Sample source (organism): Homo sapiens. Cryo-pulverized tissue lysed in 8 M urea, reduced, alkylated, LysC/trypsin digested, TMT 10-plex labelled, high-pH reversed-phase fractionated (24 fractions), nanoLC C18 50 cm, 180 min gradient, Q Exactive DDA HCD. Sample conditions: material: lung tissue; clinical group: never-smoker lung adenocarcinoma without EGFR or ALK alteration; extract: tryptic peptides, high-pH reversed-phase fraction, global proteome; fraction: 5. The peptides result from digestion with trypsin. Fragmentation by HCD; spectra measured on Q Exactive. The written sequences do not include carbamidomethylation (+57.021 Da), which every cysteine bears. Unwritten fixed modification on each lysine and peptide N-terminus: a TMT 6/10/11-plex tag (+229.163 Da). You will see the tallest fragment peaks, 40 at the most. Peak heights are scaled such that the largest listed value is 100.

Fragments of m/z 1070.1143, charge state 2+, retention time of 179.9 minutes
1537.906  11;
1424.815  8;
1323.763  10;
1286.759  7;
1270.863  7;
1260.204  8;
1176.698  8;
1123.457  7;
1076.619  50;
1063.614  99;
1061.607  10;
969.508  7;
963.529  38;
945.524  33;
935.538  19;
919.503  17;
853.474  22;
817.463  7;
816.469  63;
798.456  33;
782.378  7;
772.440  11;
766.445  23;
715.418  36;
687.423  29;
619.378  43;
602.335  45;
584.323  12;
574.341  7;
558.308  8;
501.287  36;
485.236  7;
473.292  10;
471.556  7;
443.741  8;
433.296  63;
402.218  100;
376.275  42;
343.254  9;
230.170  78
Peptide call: GDVTLTFLPLSFWGK - very high, 99%
Formula: C98[13C]8H161N19[15N]2O25
Calculated mass: 2138.2182 Da
Matched intensity: 89%
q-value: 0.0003
From protein: CD109 antigen (CD109, Q6YHK3)
Observed mass: 2138.214 Da
Peak identities:
1537.906  11 <y11>;
1424.815  8 <y10>;
1323.763  10 <y9>;
1286.759  7 <b10>;
1270.863  7 <none>;
1260.204  8 <none>;
1176.698  8 <y8>;
1123.457  7 <none>;
1076.619  50 <b8>;
1063.614  99 <y7>;
1061.607  10 <p-NH3 2+>;
969.508  7 <none>;
963.529  38 <b7>;
945.524  33 <b7-H2O>;
935.538  19 <a7>;
919.503  17 <none>;
853.474  22 <y5>;
817.463  7 <none>;
816.469  63 <b6>;
798.456  33 <b6-H2O>;
782.378  7 <none>;
772.440  11 <none>;
766.445  23 <y4>;
715.418  36 <b5>;
687.423  29 <a5>;
619.378  43 <y3>;
602.335  45 <b4>;
584.323  12 <b4-H2O>;
574.341  7 <a4>;
558.308  8 <none>;
501.287  36 <b3>;
485.236  7 <none>;
473.292  10 <a3>;
471.556  7 <none>;
443.741  8 <none>;
433.296  63 <y2>;
402.218  100 <b2>;
376.275  42 <y1>;
343.254  9 <none>;
230.170  78 <whole tag>